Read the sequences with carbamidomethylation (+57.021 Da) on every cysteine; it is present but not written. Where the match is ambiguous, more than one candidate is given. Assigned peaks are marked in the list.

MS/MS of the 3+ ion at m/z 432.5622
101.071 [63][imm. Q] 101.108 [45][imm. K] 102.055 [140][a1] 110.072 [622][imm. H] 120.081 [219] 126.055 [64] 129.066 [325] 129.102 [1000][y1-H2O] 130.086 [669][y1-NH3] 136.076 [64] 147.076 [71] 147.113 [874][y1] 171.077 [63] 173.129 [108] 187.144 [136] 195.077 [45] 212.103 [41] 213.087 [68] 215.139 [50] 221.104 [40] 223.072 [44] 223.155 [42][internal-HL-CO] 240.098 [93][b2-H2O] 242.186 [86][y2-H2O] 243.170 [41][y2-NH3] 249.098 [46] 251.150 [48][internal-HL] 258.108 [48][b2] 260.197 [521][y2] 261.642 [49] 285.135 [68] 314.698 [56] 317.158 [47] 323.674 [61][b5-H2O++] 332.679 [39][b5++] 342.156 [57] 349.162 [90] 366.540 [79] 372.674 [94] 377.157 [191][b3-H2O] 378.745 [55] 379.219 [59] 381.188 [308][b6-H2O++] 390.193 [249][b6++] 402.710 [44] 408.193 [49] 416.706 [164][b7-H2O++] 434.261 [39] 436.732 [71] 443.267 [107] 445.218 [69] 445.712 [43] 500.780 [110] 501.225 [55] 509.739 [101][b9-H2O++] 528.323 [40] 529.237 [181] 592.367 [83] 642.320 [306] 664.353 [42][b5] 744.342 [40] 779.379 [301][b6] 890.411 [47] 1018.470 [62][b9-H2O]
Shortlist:
1. EQHLRDAADLK - 0.99
Elemental formula: C54H90N18O19; Calculated monoisotopic mass: 1294.6630 Da; Mass error: +1.4 ppm; Intensity explained: 64%; Source protein: Sarcolemmal membrane-associated protein (Slmap, Q3URD3); Location: 744-754; Species: Mus musculus; Residues whose order the peaks leave open: E1-Q2, H3-R5, A7-D9

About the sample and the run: Source species: Mus musculus. Conditions of this sample: fraction: SAX fraction pH 11. Digestion was done with trypsin. The spectra were recorded with HCD fragmentation.